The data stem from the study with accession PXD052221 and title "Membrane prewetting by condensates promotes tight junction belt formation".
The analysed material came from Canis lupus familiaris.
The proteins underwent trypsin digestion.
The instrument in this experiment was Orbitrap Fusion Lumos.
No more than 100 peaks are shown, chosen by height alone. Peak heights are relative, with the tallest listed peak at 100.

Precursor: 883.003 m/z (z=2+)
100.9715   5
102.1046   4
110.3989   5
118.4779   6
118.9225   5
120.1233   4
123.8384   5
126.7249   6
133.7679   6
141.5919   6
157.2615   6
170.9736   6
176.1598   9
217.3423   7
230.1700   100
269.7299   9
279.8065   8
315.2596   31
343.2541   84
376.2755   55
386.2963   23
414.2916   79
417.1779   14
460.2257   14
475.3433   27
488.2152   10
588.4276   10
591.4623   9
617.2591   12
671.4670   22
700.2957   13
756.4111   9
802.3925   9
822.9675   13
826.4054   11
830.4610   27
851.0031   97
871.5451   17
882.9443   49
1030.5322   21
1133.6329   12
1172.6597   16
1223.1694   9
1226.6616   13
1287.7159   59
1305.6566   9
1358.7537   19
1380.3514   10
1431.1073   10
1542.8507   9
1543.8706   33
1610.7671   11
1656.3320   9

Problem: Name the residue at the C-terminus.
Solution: Lysine [K].

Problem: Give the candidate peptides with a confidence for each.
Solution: [+229.1629]-LAPGFDAEM[+15.9949]IVK[+229.1629] [99%]

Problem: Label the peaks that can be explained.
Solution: 230.1700 intact tag | 315.2596 a1 | 343.2541 b1 | 376.2755 y1 | 386.2963 a2 | 414.2916 b2 | 417.1779 int. PGFD | 475.3433 y2 | 488.2152 int. PGFDA | 588.4276 y3 | 617.2591 int. PGFDAE | 671.4670 y4-CH4SO | 830.4610 b6 | 851.0031 precursor-CH4SO++ | 871.5451 y6-CH4SO | 1030.5322 b8 | 1133.6329 y8-CH4SO | 1226.6616 b10-CH4SO | 1287.7159 y10-CH4SO | 1358.7537 y11-CH4SO

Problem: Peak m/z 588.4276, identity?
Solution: The annotation at m/z 588.4276 is y3, which stands for the last 3 residues (IVK), charge 1+.

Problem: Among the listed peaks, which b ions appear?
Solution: b1, b2, b6 and b8.

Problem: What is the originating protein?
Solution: peptidylprolyl isomerase (FKBP9, A0A8C0RZR3), residues 530 to 541.